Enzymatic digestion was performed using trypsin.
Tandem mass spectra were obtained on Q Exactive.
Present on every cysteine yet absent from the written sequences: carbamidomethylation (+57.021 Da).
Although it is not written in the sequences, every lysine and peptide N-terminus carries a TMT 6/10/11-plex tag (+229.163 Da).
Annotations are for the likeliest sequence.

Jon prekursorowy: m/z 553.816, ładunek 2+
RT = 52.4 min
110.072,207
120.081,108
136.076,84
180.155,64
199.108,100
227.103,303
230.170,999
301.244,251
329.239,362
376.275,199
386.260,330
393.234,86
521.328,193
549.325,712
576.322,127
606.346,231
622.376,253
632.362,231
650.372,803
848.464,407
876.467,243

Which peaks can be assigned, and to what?
intact tag at 230.170 | b4 at 650.372 | b3 at 549.325 | b1 at 329.239 | b2 at 386.260 | int PE at 227.103 | a4 at 622.376 | a1 at 301.244 | b6 at 876.467 | b4-H2O at 632.362 | a3 at 521.328 | int TP at 199.108 | imm Y at 136.076

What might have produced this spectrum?
VGYTPEVL
Confidence: confident, 98%